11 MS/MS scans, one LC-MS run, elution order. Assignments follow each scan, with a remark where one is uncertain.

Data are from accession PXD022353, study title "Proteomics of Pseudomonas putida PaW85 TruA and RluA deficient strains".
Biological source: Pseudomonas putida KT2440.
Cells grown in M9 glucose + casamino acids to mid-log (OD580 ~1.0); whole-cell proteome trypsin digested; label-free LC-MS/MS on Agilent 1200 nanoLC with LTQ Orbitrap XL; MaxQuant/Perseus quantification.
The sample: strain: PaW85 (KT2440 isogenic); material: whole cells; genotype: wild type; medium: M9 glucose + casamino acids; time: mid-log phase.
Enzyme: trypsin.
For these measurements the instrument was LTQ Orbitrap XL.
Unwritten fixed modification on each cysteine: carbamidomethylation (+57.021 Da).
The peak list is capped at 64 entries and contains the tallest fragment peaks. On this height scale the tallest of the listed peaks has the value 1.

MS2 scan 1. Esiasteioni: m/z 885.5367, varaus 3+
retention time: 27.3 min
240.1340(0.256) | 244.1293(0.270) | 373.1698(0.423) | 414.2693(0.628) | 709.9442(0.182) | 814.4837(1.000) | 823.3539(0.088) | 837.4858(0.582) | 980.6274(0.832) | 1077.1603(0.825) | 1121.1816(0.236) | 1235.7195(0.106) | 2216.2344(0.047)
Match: TAAEKPAAKPAAKPAAAKPAAAKKPAVK with an M+1 precursor [60%]
Observed mass: 2653.588 Da (M+1 peak)
Annotation:
y(4) 414.2693
y(10) 980.6274
y(15)^2 709.9442
y(23)^2 1077.1603
b(3) 244.1293
b(4) 373.1698
b(13) 1235.7195
b(18)^2 837.4858
internal PAA 240.1340

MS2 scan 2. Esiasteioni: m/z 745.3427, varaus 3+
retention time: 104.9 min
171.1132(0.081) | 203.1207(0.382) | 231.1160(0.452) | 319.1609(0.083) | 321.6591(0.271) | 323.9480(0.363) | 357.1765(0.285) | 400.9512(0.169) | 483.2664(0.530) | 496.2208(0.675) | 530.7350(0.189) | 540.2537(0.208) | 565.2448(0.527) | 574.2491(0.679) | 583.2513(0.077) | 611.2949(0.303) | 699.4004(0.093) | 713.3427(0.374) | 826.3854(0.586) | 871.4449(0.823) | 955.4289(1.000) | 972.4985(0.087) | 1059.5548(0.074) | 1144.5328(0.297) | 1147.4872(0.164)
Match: RYHGGAAYDSSIENTAYAMR with an M+1 precursor [90%]
Protein match: DNA-binding transcriptional repressor-GlpR-glycerol-3-phosphate (glpR, Q88NX9)
Observed mass: 2233.006 Da (M+1 peak)
Annotation:
y(4) 540.2537
y(5) 611.2949
y(7) 826.3854
y(8) 955.4289
b(6)^2 321.6591
b(7) 713.3427
b(7)^2 357.1765
b(9)^2 496.2208
b(11)^2 583.2513
b(10)-H2O^2 530.7350
b(11)-H2O 1147.4872
b(11)-H2O^2 574.2491

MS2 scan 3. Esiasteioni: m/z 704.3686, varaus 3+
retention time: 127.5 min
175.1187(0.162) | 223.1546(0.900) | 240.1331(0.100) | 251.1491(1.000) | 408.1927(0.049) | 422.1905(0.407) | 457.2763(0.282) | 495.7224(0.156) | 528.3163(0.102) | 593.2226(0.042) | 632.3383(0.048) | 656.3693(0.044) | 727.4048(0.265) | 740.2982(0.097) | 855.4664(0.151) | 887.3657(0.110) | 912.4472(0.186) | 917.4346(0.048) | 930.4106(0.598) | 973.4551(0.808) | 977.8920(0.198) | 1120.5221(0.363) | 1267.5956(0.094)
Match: FGGDVAAVEAPAAVQAQAPAAAK with an M+1 precursor [90%]
Protein match: Chemotaxis protein CheA (cheA, Q88EW4)
Observed mass: 2110.084 Da (M+1 peak)
Annotation:
y(5) 457.2763
y(6) 528.3163
y(7) 656.3693
y(8) 727.4048
y(9) 855.4664
b(10) 917.4346

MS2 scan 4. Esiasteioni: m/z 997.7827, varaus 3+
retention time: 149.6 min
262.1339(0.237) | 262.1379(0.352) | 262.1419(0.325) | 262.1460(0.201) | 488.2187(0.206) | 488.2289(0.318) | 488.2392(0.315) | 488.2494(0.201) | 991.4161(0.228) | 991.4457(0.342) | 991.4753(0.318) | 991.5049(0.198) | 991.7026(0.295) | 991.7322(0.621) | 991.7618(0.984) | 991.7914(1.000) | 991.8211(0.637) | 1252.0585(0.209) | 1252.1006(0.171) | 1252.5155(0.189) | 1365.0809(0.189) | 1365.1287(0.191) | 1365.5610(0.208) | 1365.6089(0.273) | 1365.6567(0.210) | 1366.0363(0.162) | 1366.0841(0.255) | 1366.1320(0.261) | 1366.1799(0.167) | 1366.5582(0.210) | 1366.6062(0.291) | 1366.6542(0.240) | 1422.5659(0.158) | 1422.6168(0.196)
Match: QMLQEMGREPTPEELGERMEMPEDK with an M+1 precursor [60%]
Observed mass: 2990.326 Da (M+1 peak)
Annotation:
y(2) 262.1379
y(4) 488.2392
y(23)^2 1366.1320
b(21)^2 1252.0585
b(23)^2 1365.1287
b(24)^2 1422.6168
precursor-H2O^3 991.4457
precursor-NH3^3 991.7618

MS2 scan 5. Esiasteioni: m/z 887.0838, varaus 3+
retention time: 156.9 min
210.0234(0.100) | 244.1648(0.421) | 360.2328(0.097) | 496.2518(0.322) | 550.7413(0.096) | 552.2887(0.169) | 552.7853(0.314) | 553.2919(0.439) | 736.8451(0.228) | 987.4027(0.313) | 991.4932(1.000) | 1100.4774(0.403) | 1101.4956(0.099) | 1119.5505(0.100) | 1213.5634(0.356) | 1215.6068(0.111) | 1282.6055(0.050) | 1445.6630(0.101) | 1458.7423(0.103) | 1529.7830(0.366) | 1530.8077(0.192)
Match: HAMEQNEFILYYQPQFSGDGKR with an M+1 precursor [90%]
Protein match: cyclic-guanylate-specific phosphodiesterase (PP_0672, Q88Q26)
Observed mass: 2658.230 Da (M+1 peak)
Annotation:
y(3) 360.2328
y(9) 991.4932
y(9)^2 496.2518
y(10) 1119.5505
y(11) 1282.6055
y(12) 1445.6630
b(8) 987.4027
b(9) 1100.4774
b(9)^2 550.7413
b(10) 1213.5634

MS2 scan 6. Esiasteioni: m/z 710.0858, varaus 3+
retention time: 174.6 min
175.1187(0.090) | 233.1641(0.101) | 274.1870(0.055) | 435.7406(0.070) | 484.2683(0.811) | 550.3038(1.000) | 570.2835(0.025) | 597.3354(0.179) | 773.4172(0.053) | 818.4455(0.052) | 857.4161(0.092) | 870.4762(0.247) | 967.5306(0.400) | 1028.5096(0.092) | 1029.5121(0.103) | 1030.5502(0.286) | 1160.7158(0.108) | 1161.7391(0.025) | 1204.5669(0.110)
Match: KKIALVNVFFPPQAIGGATR with an M+1 precursor [60%]
Observed mass: 2127.236 Da (M+1 peak)
Annotation:
y(1) 175.1187
y(8) 773.4172
y(9) 870.4762
y(9)^2 435.7406
y(10) 967.5306
y(10)^2 484.2683
b(10) 1160.7158

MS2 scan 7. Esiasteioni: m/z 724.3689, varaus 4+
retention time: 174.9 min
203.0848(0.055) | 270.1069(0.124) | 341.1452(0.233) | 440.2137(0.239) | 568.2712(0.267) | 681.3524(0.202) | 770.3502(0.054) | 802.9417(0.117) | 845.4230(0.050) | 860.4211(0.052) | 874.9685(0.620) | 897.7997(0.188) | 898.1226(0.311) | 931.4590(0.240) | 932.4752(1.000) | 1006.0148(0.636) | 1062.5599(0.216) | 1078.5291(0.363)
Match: MAPGDAVQLFDGSGQEYRGQLLEVGKK with an M+1 precursor [60%]
Observed mass: 2893.446 Da (M+1 peak)
Annotation:
y(14)^2 802.9417
y(16)^2 874.9685
y(17)^2 932.4752
y(18)^2 1006.0148
y(19)^2 1062.5599
y(25)^3 897.7997
b(2) 203.0848
b(8) 770.3502
internal PGD 270.1069
internal APGD 341.1452
internal PGDAV 440.2137
internal PGDAVQ 568.2712

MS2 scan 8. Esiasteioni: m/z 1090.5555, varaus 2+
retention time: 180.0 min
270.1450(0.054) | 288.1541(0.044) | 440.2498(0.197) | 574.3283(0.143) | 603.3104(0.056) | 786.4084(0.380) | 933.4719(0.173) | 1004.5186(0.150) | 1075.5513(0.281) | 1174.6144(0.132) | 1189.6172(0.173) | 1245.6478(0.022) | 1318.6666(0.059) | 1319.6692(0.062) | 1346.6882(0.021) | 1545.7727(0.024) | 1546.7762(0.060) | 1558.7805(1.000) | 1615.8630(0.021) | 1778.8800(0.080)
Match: SVTLGYPDTAVAAFPDAVTQR with an M+1 precursor [99%]
Protein match: Sugar fermentation stimulation protein homolog (sfsA, Q88DX7)
Observed mass: 2179.096 Da (M+1 peak)
Annotation:
y(5) 574.3283
y(7) 786.4084
y(8) 933.4719
y(9) 1004.5186
y(10) 1075.5513
y(11) 1174.6144
y(12) 1245.6478
y(13) 1346.6882
y(15) 1558.7805
y(17) 1778.8800
b(3) 288.1541
b(3)-H2O 270.1450
b(5)-H2O 440.2498
b(6)-H2O 603.3104

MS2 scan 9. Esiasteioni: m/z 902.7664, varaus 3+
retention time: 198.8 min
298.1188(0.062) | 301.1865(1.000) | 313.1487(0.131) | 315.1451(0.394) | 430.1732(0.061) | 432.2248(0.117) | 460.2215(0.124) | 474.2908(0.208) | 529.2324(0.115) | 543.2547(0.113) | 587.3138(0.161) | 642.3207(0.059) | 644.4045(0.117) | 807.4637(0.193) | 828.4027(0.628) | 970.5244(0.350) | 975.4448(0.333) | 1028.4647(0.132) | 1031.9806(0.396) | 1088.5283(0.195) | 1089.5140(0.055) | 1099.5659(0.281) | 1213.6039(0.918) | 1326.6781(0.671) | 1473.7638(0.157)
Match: VDWQLLSYGGAVHSFTDPNANMPGK with an M+2 precursor [90%]
Protein match: Dienelactone hydrolase family protein (PP_4178, Q88FC0)
Observed mass: 2705.277 Da (M+2 peak)
Annotation:
y(3) 301.1865
y(4) 432.2248
y(8) 828.4027
y(19)^2 975.4448
y(20)^2 1031.9806
y(21)^2 1088.5283
b(4) 529.2324
b(5) 642.3207
internal WQ 315.1451
internal DWQ 430.1732
internal DWQL 543.2547

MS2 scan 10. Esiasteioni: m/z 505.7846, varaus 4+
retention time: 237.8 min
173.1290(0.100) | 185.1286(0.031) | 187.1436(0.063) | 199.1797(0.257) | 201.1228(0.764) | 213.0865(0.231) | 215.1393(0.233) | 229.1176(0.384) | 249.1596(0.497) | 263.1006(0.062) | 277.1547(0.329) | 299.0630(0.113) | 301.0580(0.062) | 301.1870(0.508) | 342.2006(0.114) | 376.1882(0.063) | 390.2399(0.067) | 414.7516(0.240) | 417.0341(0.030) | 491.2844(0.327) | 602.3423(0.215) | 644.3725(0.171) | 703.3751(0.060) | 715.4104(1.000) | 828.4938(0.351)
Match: YILTPDIFDIIANTKPGK with an M+1 precursor [99%]
Protein match: UTP--glucose-1-phosphate uridylyltransferase (galU, Q88GA4)
Observed mass: 2019.109 Da (M+1 peak)
Annotation:
y(3) 301.1870
y(6) 644.3725
y(7) 715.4104
y(8) 828.4938
y(8)^2 414.7516
y(11)^2 602.3423
b(2) 277.1547
b(3) 390.2399
b(4) 491.2844
a(2) 249.1596
internal IA 185.1286
internal LT-CO 187.1436
internal DI-CO 201.1228
internal PD 213.0865
internal LT 215.1393
internal DI 229.1176
internal FD 263.1006
internal DII 342.2006
internal DIF 376.1882

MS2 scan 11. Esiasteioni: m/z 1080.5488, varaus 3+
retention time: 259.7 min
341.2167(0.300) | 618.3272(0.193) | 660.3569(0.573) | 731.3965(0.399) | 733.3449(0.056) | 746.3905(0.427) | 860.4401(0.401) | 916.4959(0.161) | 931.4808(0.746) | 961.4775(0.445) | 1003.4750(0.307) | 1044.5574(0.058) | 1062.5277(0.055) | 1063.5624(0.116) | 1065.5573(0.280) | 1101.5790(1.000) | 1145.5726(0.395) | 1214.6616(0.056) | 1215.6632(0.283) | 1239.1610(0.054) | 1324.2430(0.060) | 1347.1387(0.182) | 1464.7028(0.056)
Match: LDGTQAFTIDASTDDVLSTALGLAEAGGAQLSK with an M+3 precursor [90%]
Protein match: Flagellin (fliC, Q88ES5)
Observed mass: 3238.625 Da (M+3 peak)
Annotation:
y(7) 660.3569
y(8) 731.3965
y(9) 860.4401
y(10) 931.4808
y(11) 1044.5574
y(12) 1101.5790
y(13) 1214.6616
y(24)^2 1145.5726
b(7) 733.3449
y(13) iso1 1215.6632